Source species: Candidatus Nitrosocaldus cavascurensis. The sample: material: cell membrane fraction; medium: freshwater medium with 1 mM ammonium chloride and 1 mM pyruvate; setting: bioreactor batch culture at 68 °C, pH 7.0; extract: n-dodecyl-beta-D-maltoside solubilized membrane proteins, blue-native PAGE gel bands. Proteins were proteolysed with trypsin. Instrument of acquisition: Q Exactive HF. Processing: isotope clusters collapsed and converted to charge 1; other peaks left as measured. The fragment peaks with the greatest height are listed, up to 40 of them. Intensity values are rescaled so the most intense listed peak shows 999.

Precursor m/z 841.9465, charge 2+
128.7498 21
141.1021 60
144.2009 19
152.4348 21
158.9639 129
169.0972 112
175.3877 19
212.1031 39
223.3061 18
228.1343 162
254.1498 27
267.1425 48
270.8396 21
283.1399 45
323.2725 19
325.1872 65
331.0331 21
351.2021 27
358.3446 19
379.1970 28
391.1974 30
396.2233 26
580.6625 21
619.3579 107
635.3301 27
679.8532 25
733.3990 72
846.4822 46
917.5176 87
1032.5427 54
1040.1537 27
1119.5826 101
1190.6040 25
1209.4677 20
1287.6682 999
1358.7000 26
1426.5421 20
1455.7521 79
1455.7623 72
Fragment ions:
141.10  int PA-CO
169.10  int PA
212.10  int NP
228.13  b2
283.14  int NPA
325.19  b3
379.20  b4-NH3
396.22  b4
619.36  y5
635.33  y12-H2O 2+
679.85  y13 2+
733.40  y6
846.48  y7
917.52  y8
1032.54  y9
1119.58  y10
1190.60  y11
1287.67  y12
1358.70  y13
1455.76  y14
Best hit: LNPAPASDALNPFSIR
Certainty: near certain
Modifications: none; Formula: C75H119N21O23; Theoretical neutral mass: 1681.8788 Da; Bond coverage: 10 of 15; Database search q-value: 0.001; Species: Candidatus Nitrosocaldus; Measured neutral mass: 1681.878 Da